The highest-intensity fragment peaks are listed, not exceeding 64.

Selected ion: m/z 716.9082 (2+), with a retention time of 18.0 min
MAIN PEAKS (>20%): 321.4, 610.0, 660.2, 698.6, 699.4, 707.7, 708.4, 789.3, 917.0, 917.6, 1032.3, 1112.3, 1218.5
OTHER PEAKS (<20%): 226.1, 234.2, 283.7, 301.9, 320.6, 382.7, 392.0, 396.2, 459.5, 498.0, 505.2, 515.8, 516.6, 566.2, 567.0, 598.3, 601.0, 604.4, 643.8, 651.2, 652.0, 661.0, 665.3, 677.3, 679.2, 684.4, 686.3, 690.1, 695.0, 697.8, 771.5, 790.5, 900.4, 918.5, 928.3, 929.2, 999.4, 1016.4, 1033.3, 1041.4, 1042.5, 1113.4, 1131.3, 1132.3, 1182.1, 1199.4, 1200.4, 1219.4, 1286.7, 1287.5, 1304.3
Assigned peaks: 234.2 = y2, 392.0 = y4, 505.2 = y5, 604.4 = y6, 789.3 = y8, 917.6 = y9, 459.5 = y9++, 1032.3 = y10, 516.6 = y10++, 1131.3 = y11, 566.2 = y11++, 1218.5 = y12, 610.0 = y12++, 660.2 = y13++, 301.9 = b3, 928.3 = b9, 1041.4 = b10, 1112.3 = b11, 1199.4 = b12, 1286.7 = b13, 643.8 = b13++, 651.2 = y13-H2O++, 498.0 = b5-H2O, 707.7 = parent-H2O++, 790.5 = y8 isotope, 918.5 = y9 isotope, 929.2 = b9 isotope, 1033.3 = y10 isotope, 1042.5 = b10 isotope, 1113.4 = b11 isotope, 1132.3 = y11 isotope, 1219.4 = y12 isotope, 1287.5 = b13 isotope
ID: LTSVDKANVLASSK
Reliability: 0.99
Modified residues: none; Chemical formula: C61H109N17O22; Bond coverage: 12 of 13; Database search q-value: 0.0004; Source protein: 3-isopropylmalate dehydrogenase (leuB, A0A2T5IAW4); Order not fixed by the main ion series: A7-N8

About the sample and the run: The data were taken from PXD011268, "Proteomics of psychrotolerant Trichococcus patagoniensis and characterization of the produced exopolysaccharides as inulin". In terms of species, the sample is from Trichococcus patagoniensis. Sample details: strain: DSM 18806T; material: cells; treatment: growth at 0 °C; extract: French press lysate, in-gel tryptic digest; fraction: gel slice c. The digestion used trypsin. Which instrument and fragmentation? LTQ Orbitrap and CID. Fragment tolerance: 0.5 m/z.